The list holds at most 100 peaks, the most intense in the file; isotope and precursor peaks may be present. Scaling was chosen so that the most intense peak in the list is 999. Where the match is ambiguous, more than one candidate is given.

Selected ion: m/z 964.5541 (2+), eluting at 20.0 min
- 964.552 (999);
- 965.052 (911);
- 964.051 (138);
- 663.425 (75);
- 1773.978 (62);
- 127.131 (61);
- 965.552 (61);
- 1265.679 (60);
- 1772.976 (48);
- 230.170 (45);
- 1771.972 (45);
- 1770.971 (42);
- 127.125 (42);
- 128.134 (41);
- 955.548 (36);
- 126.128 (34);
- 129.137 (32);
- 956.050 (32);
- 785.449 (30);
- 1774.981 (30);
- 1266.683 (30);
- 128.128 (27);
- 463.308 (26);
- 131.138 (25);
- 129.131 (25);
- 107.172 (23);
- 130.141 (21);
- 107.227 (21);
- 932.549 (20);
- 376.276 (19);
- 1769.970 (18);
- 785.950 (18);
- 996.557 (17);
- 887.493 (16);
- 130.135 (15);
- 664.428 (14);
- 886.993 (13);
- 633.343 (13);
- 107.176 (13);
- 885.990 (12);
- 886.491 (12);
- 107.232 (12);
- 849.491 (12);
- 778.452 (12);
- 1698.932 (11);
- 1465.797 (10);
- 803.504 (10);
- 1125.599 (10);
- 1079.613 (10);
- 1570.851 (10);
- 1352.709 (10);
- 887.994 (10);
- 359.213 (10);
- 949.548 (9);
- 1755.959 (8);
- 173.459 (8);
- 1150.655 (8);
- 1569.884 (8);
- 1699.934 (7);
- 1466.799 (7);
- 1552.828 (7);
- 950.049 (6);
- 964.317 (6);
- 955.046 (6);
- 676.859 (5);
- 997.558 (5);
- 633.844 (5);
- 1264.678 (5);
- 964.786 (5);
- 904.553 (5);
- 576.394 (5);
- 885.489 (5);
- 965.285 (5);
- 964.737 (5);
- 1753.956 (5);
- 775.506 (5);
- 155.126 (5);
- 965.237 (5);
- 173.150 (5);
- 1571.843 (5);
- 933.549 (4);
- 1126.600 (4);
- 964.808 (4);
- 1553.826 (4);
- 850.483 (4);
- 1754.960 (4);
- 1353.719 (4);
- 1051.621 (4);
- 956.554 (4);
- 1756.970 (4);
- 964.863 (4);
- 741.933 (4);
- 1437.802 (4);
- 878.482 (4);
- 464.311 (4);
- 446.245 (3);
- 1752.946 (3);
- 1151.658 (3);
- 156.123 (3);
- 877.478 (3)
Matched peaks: tag reporter (126.128) | tag reporter (127.125) | tag reporter (127.131) | tag reporter (128.128) | tag reporter (128.134) | tag reporter (129.131) | tag reporter (129.137) | tag reporter (130.135) | tag reporter (130.141) | tag reporter (131.138) | intact tag (230.170) | b1 (359.213) | y1 (376.276) | b2 (446.245) | y2 (463.308) | y2 isotope (464.311) | y3 (576.394) | b7^2 (633.343) | b7^2 isotope (633.844) | y4 (663.425) | y4 isotope (664.428) | b8^2 (676.859) | y9^2 (741.933) | a3 (775.506) | y5 (778.452) | y10^2 (785.449) | y10^2 isotope (785.950) | b3 (803.504) | y6 (849.491) | a4 (904.553) | b4 (932.549) | b4 isotope (933.549) | parent-18^2 (955.548) | parent-18^2 isotope (956.050) | parent-18^2 2nd isotope (956.554) | parent^2 (964.552) | y7 (996.557) | y7 isotope (997.558) | a5 (1051.621) | b5 (1079.613) | y8 (1125.599) | y8 isotope (1126.600) | b6 (1150.655) | b6 isotope (1151.658) | b7 (1265.679) | b7 isotope (1266.683) | b8 (1352.709) | b8 isotope (1353.719) | a9 (1437.802) | b9 (1465.797) | b9 isotope (1466.799) | b10 (1552.828) | b10 isotope (1553.826) | y10 (1569.884)
Call: [TMT6plex]-ESK[TMT6plex]EFADSISK[TMT6plex]
Probability: 99%
Source protein: A-kinase anchor protein 4 (AKAP4, Q5JQC9) | Protein's organism: Homo sapiens | Order not fixed by the main ion series: none

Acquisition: Derived from Homo sapiens. The sample: material: sperm from semen; clinical group: normal. Enzyme: trypsin. Which instrument and fragmentation? Orbitrap Fusion and HCD.